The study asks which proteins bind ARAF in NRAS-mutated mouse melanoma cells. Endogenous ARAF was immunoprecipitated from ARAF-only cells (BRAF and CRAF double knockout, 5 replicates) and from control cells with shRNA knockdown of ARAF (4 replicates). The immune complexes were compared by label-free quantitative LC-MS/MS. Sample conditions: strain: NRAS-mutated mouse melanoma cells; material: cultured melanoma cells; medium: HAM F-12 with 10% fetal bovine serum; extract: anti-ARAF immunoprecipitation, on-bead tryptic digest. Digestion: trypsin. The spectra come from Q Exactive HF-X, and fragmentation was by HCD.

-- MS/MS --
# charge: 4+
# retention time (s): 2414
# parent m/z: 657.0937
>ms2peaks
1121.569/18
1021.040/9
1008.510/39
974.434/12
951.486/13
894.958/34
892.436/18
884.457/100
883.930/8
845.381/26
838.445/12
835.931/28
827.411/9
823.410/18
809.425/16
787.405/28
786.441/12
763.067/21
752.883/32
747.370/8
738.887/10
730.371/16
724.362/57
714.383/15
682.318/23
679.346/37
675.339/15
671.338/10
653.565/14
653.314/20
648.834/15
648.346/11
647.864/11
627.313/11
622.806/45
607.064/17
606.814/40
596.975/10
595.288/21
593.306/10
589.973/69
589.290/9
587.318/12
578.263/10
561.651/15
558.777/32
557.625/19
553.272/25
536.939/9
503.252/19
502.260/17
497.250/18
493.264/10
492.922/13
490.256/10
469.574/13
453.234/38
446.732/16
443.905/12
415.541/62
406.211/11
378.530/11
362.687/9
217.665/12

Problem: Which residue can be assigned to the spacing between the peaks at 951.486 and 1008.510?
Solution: The step is 57.024; glycine (G) has residue mass 57.021 and matches it.

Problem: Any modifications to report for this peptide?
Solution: The answer is no.

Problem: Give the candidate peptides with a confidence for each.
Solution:
* RMVRHPDSHQLFIGNLPHEVDK (99%)

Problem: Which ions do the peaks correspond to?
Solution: 415.541: b10+++; 724.362: y6; 622.806: b10++; 1008.510: y9; 453.234: b11+++; 679.346: b11++; 894.958: b15++; 752.883: b12++; 558.777: b9++; 502.260: b12+++; 809.425: b13++; 446.732: b7++; 951.486: y8; 627.313: y5; 596.975: b15+++; 490.256: y4; 362.687: y6++